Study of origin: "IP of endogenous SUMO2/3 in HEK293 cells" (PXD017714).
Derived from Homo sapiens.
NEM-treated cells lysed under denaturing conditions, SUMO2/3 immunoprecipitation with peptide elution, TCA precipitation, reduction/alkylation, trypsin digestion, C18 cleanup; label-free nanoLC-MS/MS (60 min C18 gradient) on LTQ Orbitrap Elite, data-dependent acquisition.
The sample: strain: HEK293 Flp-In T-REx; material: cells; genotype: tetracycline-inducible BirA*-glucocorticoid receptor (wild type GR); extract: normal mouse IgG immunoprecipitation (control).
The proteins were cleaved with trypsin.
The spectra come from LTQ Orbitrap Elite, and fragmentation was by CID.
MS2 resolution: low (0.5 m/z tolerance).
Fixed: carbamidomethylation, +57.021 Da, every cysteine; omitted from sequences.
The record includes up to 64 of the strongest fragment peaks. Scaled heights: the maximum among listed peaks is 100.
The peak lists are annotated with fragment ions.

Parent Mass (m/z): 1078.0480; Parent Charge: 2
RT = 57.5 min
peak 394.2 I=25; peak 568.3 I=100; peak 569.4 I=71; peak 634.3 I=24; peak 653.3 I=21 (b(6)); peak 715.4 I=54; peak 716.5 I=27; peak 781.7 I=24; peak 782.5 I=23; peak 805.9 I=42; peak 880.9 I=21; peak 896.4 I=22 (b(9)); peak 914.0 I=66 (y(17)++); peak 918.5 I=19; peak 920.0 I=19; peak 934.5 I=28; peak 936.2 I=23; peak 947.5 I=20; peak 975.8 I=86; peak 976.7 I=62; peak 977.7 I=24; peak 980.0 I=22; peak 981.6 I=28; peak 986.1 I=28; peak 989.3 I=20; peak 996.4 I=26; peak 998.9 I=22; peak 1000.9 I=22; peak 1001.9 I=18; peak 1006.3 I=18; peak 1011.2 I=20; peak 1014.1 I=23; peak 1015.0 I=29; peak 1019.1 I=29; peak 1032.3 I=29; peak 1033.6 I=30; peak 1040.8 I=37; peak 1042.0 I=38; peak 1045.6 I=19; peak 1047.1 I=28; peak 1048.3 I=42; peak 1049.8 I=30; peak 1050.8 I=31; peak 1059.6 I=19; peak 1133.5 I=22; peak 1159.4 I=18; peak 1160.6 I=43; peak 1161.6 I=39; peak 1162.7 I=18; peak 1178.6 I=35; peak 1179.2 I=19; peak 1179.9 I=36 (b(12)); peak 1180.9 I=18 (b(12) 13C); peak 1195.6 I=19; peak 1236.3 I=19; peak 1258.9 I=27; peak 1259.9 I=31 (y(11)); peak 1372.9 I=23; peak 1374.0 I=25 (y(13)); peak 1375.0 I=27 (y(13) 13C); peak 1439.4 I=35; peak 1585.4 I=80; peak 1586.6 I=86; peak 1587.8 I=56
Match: CPAPNLEGGPSVFIFPPN[Deamidated]IK
ID confidence: 75%
Close rivals: none close